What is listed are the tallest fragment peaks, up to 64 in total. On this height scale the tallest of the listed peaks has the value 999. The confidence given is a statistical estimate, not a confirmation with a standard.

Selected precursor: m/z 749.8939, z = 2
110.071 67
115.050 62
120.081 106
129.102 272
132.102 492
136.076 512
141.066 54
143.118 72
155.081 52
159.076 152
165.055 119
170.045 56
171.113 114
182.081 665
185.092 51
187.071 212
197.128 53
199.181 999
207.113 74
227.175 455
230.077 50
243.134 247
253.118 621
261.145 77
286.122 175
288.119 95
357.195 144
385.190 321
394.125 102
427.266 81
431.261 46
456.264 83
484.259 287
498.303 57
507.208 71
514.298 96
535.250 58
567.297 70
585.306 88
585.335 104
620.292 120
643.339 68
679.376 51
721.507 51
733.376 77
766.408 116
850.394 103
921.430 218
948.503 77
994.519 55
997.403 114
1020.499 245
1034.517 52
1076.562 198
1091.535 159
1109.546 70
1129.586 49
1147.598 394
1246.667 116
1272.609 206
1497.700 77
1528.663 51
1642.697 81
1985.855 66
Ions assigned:
- y1 +Y, 182.081
- y2 +A, 253.118
- y6, 679.376
- y7 +S, 766.408
- y9 +DL, 994.519
- y10 +D, 1109.546
- y11 +Y, 1272.609
- b2 +II, 227.175
- b5 +YDD, 620.292
- b6 +L, 733.376
- b8 +SK, 948.503
- b9 +Q, 1076.562
- b10 +A, 1147.598
- b11 +V, 1246.667
- y10-H2O, 1091.535
- b10-H2O, 1129.586
- a2, 199.181
- internal AV-CO, 143.118
- internal AV, 171.113
- internal YDD, 394.125
- internal KQAV, 427.266
- internal IYDD, 507.208
- imm. Y, 136.076
Candidate sequences:
#1 IIYDDLSKQAVAY (prob. 99%)
Calculated monoisotopic mass: 1497.7715 Da
Intensity explained: 52%
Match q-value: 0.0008
Protein's organism: Homo sapiens
Precursor neutral mass: 1497.773 Da
Residues the ladder does not order: none

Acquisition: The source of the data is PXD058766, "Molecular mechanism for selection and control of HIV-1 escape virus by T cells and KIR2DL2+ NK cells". Species in the dataset: Homo sapiens and Human immunodeficiency virus 1. Conditions of this sample: strain: CD4.221-C*12:02; material: B lymphoblastoid cells; treatment: HIV-1 NL4-3 PolV472A infection; genotype: virus Pol V472A mutant; time: 3 days post infection; extract: HLA class I peptides (W6/32 immunoprecipitation); fraction: odd fraction pool. Peptides analyzed as is, no protease digest. Instrument: Q Exactive HF.